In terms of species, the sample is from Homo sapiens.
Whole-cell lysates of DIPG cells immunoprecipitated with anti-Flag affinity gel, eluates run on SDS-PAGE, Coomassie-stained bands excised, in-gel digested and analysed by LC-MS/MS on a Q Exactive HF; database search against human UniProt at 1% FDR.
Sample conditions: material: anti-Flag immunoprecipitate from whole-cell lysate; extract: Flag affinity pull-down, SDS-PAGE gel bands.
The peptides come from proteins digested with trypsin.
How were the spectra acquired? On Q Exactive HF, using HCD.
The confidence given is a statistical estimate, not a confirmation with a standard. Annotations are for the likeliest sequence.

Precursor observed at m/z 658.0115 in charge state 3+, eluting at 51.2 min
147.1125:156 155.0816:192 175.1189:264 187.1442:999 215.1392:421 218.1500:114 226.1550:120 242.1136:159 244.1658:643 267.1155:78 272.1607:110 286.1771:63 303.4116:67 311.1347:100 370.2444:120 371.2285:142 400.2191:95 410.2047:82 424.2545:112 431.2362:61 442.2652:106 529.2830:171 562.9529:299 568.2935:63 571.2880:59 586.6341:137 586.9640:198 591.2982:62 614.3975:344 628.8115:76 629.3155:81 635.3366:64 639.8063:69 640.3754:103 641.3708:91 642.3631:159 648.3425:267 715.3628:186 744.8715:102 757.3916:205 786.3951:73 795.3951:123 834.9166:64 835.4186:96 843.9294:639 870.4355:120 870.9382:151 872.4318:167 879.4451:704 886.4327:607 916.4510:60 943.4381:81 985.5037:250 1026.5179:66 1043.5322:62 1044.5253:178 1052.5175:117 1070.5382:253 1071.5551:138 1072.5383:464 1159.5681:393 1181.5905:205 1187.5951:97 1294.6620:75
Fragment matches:
- 175.12: y1
- 431.24: y3
- 568.29: y4
- 715.36: y5
- 1044.53: y8
- 1181.59: y9
- 591.30: y9 2+
- 1294.66: y10
- 744.87: y12 2+
- 795.40: y13 2+
- 843.93: y14 2+
- 562.95: y14 3+
- 879.45: y15 2+
- 586.63: y15 3+
- 215.14: b2
- 286.18: b3
- 835.42: b15 2+
- 1026.52: y8-H2O
- 786.40: y13-H2O 2+
- 834.92: y14-H2O 2+
- 870.44: y15-H2O 2+
- 870.94: y15-NH3 2+
- 187.14: a2
- 586.96: y15 3+ 13C
Call: TIAPTGHLHTVEFHQQR [firm]
PTMs: none; Taxon: Homo sapiens; Precursor neutral mass: 1971.013 Da; Order taken from the database: T1-I2, G6-H7, T10-E12